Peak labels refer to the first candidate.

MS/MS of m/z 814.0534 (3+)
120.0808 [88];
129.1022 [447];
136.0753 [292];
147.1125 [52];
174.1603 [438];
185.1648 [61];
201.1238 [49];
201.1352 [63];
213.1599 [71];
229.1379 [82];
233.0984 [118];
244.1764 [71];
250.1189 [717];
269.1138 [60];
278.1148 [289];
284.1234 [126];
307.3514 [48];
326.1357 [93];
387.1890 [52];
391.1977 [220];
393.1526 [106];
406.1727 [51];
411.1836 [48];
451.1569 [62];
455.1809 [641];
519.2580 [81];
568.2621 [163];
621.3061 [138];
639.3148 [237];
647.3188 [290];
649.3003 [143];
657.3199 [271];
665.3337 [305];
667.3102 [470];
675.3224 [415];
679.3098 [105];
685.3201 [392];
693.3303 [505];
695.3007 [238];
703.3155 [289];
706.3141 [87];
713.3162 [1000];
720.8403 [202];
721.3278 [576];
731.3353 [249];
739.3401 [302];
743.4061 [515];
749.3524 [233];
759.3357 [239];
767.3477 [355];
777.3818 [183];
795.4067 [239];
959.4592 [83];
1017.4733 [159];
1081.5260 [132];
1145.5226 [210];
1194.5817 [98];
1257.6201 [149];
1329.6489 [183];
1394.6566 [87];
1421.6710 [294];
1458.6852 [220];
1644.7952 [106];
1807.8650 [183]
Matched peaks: 147.11 -> y1 +K, 519.26 -> y4 +M(+15.99)QP, 1017.47 -> y8, 1145.52 -> y9 +Q, 1329.65 -> y11 +AI, 665.33 -> y11²⁺, 1644.80 -> y14 +SEV, 1807.87 -> y15 +Y, 278.11 -> b2 +NY, 391.20 -> b3 +I, 129.10 -> y1-H2O, 1081.53 -> y9-CH4SO, 621.31 -> y10-NH3²⁺, 959.46 -> y16-H2O²⁺, 250.12 -> a2, 387.19 -> internal SEVA, 406.17 -> internal NQY, 136.08 -> Imm-Y
Top hit: NYINQYSEVAIQMVMHM(+15.99)QPK - moderate; else NYINQYSEVAIQMVM(+15.99)HMQPK - very low
Same sequence; the site is what is uncertain.

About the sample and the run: Digestion: trypsin.